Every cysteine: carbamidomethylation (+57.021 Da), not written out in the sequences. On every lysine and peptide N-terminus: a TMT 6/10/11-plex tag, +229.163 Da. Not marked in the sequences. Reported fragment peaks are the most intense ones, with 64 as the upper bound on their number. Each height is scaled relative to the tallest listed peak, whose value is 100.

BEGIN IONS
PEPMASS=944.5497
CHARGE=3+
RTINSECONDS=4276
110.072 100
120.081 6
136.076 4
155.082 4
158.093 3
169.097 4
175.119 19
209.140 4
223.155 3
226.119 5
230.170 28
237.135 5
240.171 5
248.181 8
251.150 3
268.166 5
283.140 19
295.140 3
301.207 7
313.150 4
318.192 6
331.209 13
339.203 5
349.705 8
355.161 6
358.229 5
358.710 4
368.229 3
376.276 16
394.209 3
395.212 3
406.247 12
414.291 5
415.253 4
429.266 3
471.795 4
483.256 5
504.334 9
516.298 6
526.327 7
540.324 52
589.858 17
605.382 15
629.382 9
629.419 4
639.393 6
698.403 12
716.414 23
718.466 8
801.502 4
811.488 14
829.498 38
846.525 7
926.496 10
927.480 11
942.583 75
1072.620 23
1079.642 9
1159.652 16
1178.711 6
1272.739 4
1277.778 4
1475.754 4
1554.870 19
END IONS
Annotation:
376.276: y1+ +K
504.334: y2+ +Q
605.382: y3+ +T
718.466: y4+ +L
846.525: y5+ +Q
1072.620: y7+ +PE
1159.652: y8+ +S
1272.739: y9+ +I
1554.870: y12+ +PGQ
358.229: b1+ +Q
429.266: b2+ +A
516.298: b3+ +S
629.382: b4+ +I
716.414: b5+ +S
829.498: b6+ +I
942.583: b7+ +L
1079.642: b8+ +H
540.324: b8++
1178.711: b9+ +V
589.858: b9++
1277.778: b10+ +V
639.393: b10++
415.253: y5-NH3++
698.403: b5-H2O+
811.488: b6-H2O+
801.502: a6+
155.082: int(PG)
209.140: int(HV-CO)
223.155: int(LH-CO)
237.135: int(HV)
251.150: int(LH)
283.140: int(PGQ)
355.161: int(PEQ)
483.256: int(PGQIS)
110.072: imm H
230.170: tag ion
Leading candidate: QASISILHVVPGQISPEQLTQK - 0.99
Elemental formula: C121[13C]8H217N31[15N]2O37
Mass error: -1.7 ppm
Bonds covered: 18 of 21
Neutral mass: 2830.627 Da
Order not shown by the fragments: P11-Q13, P16-E17

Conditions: The sample analysed here came from Synechococcus elongatus PCC 7942 = FACHB-805. Sample conditions: strain: PCC 7942. Digestion was done with trypsin. Data were collected on Q Exactive HF.